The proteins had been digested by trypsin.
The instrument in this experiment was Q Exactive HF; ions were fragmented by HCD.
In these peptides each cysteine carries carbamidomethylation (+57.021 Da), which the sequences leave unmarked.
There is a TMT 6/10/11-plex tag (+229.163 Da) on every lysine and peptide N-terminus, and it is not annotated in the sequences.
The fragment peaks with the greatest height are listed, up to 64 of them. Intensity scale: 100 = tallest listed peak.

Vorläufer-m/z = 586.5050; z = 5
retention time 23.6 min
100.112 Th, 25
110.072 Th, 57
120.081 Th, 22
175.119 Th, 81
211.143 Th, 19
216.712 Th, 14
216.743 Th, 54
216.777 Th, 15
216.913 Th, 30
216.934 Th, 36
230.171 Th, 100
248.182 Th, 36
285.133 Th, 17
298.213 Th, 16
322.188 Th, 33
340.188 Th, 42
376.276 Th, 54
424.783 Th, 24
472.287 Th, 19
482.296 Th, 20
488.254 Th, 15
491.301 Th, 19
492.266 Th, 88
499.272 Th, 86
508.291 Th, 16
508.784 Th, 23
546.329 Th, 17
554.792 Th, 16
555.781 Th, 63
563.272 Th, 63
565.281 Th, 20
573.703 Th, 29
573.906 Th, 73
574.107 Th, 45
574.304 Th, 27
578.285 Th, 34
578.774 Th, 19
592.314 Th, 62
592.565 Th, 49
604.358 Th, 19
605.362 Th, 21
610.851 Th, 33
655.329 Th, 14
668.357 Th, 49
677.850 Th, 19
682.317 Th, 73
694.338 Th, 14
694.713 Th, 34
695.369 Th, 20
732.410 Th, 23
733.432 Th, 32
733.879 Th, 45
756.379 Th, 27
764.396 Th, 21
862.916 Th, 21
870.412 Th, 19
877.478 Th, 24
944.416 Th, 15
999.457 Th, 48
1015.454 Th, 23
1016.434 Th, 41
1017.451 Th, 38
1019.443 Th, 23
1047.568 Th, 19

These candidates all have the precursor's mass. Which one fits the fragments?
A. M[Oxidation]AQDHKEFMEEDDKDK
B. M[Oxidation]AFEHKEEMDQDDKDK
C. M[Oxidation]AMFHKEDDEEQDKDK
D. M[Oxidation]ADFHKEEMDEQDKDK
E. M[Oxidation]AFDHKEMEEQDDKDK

M[Oxidation]ADFHKEEMDEQDKDK, listed as D. b and y ions that find a matching peak: 4 for A, 4 for B, 6 for C, 12 for D and 7 for E.

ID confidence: very strong
Peak annotations:
mz,ion
110.07,imm(H)
120.08,imm(F)
230.17,whole tag
376.28,y1+
424.78,y3++
482.30,y4++
488.25,b8+++
491.30,y2+
499.27,b3-CH4SO+
546.33,y5++
563.27,b3+
573.70,precursor-CH4SO^5
573.91,precursor-CH4SO^5 M+1
574.11,precursor-CH4SO^5 M+2
574.30,precursor-CH4SO^5 M+3
610.85,y6++
668.36,y7++
694.71,y11+++
733.88,y8++
862.92,y10++